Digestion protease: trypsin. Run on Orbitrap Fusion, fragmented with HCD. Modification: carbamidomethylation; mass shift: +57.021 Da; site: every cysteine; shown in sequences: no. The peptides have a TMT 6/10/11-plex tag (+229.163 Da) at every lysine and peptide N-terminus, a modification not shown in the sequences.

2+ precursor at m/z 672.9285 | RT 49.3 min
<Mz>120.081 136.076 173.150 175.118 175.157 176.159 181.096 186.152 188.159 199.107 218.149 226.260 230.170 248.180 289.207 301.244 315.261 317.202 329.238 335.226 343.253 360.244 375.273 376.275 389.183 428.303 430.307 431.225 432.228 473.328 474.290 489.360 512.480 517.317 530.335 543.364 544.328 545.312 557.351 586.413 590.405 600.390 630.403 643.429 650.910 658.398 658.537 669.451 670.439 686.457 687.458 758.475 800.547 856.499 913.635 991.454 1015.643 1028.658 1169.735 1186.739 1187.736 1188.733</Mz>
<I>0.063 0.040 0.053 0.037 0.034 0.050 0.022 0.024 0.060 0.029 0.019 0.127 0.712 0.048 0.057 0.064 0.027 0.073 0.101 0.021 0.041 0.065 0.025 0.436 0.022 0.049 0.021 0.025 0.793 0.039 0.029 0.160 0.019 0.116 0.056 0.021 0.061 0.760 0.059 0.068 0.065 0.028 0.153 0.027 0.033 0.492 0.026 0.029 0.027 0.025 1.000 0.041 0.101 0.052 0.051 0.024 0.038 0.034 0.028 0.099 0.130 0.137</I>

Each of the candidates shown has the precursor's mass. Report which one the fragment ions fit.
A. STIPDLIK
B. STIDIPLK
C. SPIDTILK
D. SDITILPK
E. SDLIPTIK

It is E, SDLIPTIK. Matched fragment ions of the b and y series: 5 for A, 6 for B, 5 for C, 9 for D and 12 for E.

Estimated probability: 99%
Fragment ions: 687.458 = y4, 432.228 = b2, 545.312 = b3, 230.170 = cleaved tag, 658.398 = b4, 376.275 = y1, 489.360 = y2, 630.403 = a4, 517.317 = a3, 800.547 = y5, 317.202 = b1, 590.405 = y3, 289.207 = a1, 856.499 = b6, 913.635 = y6, 1028.658 = y7, 669.451 = y4-H2O, 199.107 = internal PT, 670.439 = y4-NH3, 181.096 = internal PT-H2O, 335.226 = y4-H2O++